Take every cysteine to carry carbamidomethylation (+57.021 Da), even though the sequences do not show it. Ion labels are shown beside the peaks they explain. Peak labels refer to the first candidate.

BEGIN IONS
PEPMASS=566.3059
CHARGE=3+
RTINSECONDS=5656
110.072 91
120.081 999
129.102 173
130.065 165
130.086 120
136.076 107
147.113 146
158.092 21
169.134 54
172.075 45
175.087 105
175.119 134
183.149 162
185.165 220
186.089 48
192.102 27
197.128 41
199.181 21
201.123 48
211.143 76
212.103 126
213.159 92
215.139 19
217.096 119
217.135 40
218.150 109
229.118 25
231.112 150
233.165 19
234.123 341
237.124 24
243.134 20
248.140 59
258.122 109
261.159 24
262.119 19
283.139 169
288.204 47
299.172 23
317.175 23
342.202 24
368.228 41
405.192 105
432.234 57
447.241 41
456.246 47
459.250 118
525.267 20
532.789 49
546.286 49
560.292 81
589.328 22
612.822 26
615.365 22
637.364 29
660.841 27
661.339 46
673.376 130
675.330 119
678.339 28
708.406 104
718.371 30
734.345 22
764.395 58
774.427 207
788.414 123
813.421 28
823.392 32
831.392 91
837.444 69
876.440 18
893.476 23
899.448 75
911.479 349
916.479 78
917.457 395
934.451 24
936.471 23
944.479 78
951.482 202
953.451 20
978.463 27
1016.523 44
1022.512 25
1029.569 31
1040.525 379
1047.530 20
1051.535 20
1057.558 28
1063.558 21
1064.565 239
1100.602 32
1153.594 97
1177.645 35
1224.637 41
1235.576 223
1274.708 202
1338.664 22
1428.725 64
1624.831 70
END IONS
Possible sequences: none found

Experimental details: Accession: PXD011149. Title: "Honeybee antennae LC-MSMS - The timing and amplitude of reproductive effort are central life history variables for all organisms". Material from Apis mellifera was analysed. Nurse bee antennae homogenized in liquid nitrogen, urea/thiourea/CHAPS lysis, trypsin digestion, high pH reversed-phase fractionation into 7 fractions; nano-LC-MS/MS on Q Exactive HF with EASY-nLC 1200; label-free quantification in PEAKS. The digestion used trypsin.